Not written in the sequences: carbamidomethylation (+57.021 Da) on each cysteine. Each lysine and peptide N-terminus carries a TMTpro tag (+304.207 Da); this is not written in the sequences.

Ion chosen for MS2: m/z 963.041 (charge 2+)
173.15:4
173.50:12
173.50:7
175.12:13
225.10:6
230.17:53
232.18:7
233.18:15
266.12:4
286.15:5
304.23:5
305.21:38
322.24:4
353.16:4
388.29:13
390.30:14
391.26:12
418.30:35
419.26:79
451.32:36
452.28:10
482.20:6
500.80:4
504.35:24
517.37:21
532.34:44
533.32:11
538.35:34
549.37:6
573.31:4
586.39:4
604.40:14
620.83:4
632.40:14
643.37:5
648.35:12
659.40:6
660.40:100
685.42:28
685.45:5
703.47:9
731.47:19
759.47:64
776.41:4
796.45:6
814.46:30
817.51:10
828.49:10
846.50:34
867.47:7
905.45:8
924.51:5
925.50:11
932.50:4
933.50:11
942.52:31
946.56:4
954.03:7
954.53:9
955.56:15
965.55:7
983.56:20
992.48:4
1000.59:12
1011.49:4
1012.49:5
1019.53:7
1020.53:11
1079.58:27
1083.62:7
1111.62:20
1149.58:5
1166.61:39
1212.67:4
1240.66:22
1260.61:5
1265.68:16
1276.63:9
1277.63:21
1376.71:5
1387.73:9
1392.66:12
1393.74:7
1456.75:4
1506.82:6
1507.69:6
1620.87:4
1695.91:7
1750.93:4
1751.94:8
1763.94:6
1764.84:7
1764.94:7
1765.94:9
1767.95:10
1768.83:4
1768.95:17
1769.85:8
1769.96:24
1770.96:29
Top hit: NIQVSHQEFSK (firm)
Intensity explained: 60%
Bond coverage: 10 of 10
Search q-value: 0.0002
Source protein: Programmed cell death 6-interacting protein (Pdcd6ip, Q9QZA2)
Position in protein: 633-643
Species: Rattus norvegicus
Observed mass: 1924.067 Da
Residues the ladder does not order: none
Fragment ions: 451.32: y1 | 538.35: y2 | 685.42: y3 | 814.46: y4 | 942.52: y5 | 1079.58: y6 | 1166.61: y7 | 1265.68: y8 | 1393.74: y9 | 1506.82: y10 | 419.26: b1 | 532.34: b2 | 660.40: b3 | 759.47: b4 | 846.50: b5 | 983.56: b6 | 1111.62: b7 | 1240.66: b8 | 620.83: b8²⁺ | 1387.73: b9 | 796.45: y4-H2O | 924.51: y5-H2O | 925.50: y5-NH3 | 1149.58: y7-NH3 | 1376.71: y9-NH3 | 643.37: b3-NH3 | 828.49: b5-H2O | 965.55: b6-H2O | 1456.75: b10-H2O | 391.26: a1 | 504.35: a2 | 632.40: a3 | 731.47: a4 | 955.56: a6 | 1083.62: a7 | 1212.67: a8 | 954.03: prec-H2O²⁺ | 954.53: prec-NH3²⁺ | 225.10: int(SH) | 266.12: int(HQ) | 353.16: int(SHQ) | 482.20: int(SHQE) | 305.21: cleaved tag

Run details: Sample origin: Rattus norvegicus. Recorded for this sample: material: whole brain. Digestion: trypsin. Instrument: Orbitrap Fusion; fragmentation: HCD.